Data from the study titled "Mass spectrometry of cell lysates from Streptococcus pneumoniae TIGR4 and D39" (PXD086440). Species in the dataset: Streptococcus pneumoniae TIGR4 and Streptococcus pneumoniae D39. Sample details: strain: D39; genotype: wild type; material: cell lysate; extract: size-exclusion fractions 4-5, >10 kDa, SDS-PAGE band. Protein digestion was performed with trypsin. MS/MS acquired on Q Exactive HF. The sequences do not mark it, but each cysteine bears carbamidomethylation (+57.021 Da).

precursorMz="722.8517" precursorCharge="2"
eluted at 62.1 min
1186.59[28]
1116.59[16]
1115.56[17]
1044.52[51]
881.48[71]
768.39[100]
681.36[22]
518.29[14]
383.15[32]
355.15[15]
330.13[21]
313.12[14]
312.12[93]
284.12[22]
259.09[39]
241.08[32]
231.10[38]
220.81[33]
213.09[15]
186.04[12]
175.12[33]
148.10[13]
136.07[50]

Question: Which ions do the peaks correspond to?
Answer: 175.12 y1, 518.29 y4, 681.36 y5, 768.39 y6, 881.48 y7, 1044.52 y8, 1115.56 y9, 1186.59 y10, 259.09 b2, 330.13 b3, 241.08 b2-H2O, 312.12 b3-H2O, 383.15 b4-H2O, 231.10 a2, 136.07 imm(Y)

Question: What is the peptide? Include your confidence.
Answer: EEAAYLSYETIR (confidence 0.99)

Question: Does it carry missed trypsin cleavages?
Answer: None present.

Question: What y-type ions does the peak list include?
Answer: y1, y4, y5, y6, y7, y8, y9 and y10.